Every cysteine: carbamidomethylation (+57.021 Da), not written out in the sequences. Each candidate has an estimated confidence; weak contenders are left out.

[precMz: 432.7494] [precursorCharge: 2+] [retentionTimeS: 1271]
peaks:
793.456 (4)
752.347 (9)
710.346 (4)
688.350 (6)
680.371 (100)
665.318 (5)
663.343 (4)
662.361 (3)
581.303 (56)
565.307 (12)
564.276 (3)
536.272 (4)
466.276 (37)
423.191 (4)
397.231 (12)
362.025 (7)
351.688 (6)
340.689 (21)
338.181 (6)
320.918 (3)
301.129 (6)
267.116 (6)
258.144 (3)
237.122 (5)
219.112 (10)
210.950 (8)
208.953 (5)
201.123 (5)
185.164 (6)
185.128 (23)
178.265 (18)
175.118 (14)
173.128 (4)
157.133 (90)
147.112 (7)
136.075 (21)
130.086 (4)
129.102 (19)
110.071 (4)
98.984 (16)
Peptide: AIVDKYR (confident, 99%)
Modifications: none; Chemical formula: C39H65N11O11; Precursor mass error: -2.6 ppm; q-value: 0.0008; Protein match: 2',3'-cyclic-nucleotide 3'-phosphodiesterase (CNP, A0A096P5R1); Position in protein: 69-75; Precursor neutral mass: 863.484 Da; Order not shown by the fragments: none
Explained peaks: 175.12 (y_1), 338.18 (y_2), 466.28 (y_3), 581.30 (y_4), 680.37 (y_5), 340.69 (y_5++), 793.46 (y_6), 397.23 (y_6++), 185.13 (b_2), 564.28 (y_4-NH3), 662.36 (y_5-H2O), 663.34 (y_5-NH3), 157.13 (a_2), 136.08 (imm(Y))

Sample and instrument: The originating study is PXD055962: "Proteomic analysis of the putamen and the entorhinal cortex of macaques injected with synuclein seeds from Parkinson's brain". Sample conditions: organism: Papio (baboon). The sample was digested using trypsin. The mass spectrometer used was Orbitrap Fusion Lumos, with HCD as the fragmentation method.